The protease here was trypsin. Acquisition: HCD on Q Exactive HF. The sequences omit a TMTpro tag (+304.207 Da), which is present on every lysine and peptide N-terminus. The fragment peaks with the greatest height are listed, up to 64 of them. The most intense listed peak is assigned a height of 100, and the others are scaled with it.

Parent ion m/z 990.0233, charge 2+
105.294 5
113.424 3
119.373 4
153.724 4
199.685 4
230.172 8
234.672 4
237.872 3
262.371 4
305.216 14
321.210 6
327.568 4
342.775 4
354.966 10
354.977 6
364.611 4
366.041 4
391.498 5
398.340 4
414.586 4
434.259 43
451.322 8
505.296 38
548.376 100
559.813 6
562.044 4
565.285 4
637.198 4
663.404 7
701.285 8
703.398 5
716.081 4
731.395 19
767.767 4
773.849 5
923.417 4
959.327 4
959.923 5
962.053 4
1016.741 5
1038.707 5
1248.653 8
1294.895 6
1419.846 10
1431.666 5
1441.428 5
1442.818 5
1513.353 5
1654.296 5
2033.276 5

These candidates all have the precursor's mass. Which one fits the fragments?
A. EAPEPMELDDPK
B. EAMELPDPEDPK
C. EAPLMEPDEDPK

EAPEPMELDDPK, listed as A.

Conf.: 99%
Assigned peaks: 305.216 [intact tag], 434.259 [b1], 451.322 [y1], 505.296 [b2], 548.376 [y2], 663.404 [y3], 701.285 [internal-PMELDD], 703.398 [a4], 731.395 [b4], 1248.653 [y8], 1431.666 [b10]